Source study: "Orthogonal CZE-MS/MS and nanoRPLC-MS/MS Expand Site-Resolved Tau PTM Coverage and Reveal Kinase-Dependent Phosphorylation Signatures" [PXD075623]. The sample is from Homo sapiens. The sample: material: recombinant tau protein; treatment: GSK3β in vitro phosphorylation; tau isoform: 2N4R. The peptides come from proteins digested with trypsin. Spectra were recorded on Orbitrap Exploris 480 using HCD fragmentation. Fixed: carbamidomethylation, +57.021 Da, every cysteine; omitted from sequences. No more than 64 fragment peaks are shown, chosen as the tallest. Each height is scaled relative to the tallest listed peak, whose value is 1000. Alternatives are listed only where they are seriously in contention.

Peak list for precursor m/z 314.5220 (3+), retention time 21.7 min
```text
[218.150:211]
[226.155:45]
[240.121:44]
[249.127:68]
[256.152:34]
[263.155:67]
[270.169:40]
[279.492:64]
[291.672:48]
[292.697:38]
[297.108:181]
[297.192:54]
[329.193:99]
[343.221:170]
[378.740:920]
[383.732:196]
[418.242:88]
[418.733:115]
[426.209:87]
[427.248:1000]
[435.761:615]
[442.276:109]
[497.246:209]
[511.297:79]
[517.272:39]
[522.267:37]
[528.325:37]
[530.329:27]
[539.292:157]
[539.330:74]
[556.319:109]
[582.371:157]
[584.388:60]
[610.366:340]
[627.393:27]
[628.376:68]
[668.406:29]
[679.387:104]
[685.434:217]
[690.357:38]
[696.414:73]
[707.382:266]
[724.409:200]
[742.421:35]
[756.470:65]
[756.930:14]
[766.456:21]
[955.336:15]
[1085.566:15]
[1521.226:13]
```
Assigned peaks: 427.248 -> y8-NH3^2+, 378.740 -> y7^2+, 435.761 -> y8^2+, 707.382 -> b7-NH3, 685.434 -> y6, 218.150 -> y2, 497.246 -> b5-NH3, 724.409 -> b7, 343.221 -> y6^2+, 442.276 -> int(ATRI), 329.193 -> int(ATR), 696.414 -> a7, 249.127 -> b5-NH3^2+, 756.470 -> y7, 584.388 -> y5, 297.192 -> y3-H2O, 292.697 -> y5^2+, 668.406 -> y6-NH3
Best candidate: ANATRIPAK (99%)
Calculated mass: 940.5454 Da; Error: -1.3 ppm; Share of listed intensity explained: 65%; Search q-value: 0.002; Protein's organism: Homo sapiens; Peptide ends: one end was not made by the enzyme